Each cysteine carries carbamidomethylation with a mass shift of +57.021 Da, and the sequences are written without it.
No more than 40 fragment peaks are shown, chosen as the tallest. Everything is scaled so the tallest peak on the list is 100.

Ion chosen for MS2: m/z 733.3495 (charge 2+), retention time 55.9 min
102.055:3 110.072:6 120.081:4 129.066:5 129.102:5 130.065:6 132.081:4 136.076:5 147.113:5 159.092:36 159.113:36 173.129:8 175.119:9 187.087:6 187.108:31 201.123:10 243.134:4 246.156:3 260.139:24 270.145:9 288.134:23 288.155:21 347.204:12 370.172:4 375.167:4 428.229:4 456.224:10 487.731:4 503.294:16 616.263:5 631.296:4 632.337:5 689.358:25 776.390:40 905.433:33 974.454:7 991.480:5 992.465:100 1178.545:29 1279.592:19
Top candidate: SVTWSESGQ(deam)GVTAR (prob. 99%)
Precursor mass error: -0.0 ppm
Share of listed intensity explained: 88%
Backbone bonds with an ion: 11 of 13
Protein match: Immunoglobulin heavy constant alpha 1 (IGHA1, P01876)
Organism: Homo sapiens
Order taken from the database: S1-V2, G10-V11
Matched peaks:
| m/z | ion |
|---|---|
| 102.06 | immonium E |
| 159.09 | immonium W |
| 159.11 | a2 |
| 173.13 | internal-VT-CO |
| 175.12 | y1 |
| 187.11 | b2 |
| 201.12 | internal-VT |
| 246.16 | y2 |
| 260.14 | internal-TW-CO |
| 270.15 | b3-H2O |
| 288.13 | internal-TW |
| 288.16 | b3 |
| 347.20 | y3 |
| 375.17 | internal-TWS |
| 456.22 | b4-H2O |
| 487.73 | y10-H2O 2+ |
| 503.29 | y5 |
| 631.30 | y12-H2O 2+ |
| 632.34 | y6 |
| 689.36 | y7 |
| 776.39 | y8 |
| 905.43 | y9 |
| 974.45 | y10-H2O |
| 992.47 | y10 |
| 1178.55 | y11 |
| 1279.59 | y12 |

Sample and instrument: The origin of the sample is Homo sapiens. Sample conditions: material: saliva; clinical group: healthy; fraction: 7. Fragmentation technique: HCD.